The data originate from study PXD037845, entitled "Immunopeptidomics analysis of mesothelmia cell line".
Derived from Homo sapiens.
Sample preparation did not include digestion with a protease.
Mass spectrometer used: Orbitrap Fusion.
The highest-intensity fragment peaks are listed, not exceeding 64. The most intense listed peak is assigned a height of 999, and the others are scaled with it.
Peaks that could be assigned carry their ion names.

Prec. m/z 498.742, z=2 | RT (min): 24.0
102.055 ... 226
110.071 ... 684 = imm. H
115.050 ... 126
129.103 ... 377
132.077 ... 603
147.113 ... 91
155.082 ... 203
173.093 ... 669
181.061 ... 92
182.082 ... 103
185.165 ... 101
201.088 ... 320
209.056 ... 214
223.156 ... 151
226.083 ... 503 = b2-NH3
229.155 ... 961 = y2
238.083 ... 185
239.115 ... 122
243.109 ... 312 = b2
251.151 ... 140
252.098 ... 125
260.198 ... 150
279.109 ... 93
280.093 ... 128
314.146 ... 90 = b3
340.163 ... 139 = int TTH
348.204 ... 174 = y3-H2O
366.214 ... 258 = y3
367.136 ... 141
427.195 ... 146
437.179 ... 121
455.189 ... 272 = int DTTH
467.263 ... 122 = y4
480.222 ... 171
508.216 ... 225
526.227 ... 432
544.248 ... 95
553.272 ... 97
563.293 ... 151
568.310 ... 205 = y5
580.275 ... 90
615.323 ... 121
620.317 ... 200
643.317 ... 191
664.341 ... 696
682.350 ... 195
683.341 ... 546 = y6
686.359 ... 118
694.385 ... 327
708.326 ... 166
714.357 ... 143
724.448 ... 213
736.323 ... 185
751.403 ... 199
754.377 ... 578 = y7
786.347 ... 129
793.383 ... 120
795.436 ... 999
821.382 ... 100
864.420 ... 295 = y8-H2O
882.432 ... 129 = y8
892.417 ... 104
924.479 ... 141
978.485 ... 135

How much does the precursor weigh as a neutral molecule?
Neutral mass: 995.469 Da; formula: (m/z − 1.00728) × 2.

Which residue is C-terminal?
Leucine or isoleucine, symbol L/I.

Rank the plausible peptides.
NQADTTHPL (secure)

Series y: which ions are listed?
y2, y3, y4, y5, y6, y7 and y8.

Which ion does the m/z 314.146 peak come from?
m/z 314.146 is labelled b3, which refers to the first 3 residues (NQA), charge 1+.

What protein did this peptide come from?
Exportin-7 (XPO7, Q9UIA9), residues 163 to 171.